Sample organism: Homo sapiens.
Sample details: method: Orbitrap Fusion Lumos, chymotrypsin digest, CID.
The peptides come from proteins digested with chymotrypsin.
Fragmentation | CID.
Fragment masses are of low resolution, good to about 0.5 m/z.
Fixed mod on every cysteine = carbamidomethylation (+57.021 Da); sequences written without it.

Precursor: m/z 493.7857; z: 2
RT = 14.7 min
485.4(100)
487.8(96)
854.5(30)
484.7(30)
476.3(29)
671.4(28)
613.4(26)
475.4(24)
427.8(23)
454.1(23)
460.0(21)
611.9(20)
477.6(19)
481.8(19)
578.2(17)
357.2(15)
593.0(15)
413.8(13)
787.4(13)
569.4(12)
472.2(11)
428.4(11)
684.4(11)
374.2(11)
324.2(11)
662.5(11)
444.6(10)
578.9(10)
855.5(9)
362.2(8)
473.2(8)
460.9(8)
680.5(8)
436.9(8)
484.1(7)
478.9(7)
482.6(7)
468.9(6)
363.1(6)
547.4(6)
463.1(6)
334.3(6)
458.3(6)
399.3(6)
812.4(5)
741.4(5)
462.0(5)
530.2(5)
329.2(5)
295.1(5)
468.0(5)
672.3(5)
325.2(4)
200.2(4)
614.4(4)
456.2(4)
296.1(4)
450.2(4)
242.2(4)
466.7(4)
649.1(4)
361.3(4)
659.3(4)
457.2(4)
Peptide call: AKKAVDAGLN
Posterior probability: 99%
Chemical formula: C42H75N13O14
Calculated monoisotopic mass: 985.5556 Da
Intensity explained: 24%
Cleavages seen: 8 of 9
Protein match: Cytoplasmic aconitate hydratase (ACO1, P21399)
Protein's organism: Homo sapiens
Neutral mass: 985.557 Da
Termini: one end was not made by the enzyme
Stretches of unproven order: V5-D6
What each peak is: [(200.2, "b2"), (357.2, "y4-NH3"), (374.2, "y4"), (399.3, "b4"), (427.8, "b9++"), (458.3, "y9++"), (472.2, "y5-NH3"), (484.7, "precursor-H2O++"), (613.4, "b6"), (614.4, "b6 M+1"), (659.3, "y7"), (684.4, "b7"), (741.4, "b8"), (787.4, "y8"), (854.5, "b9"), (855.5, "b9 M+1")]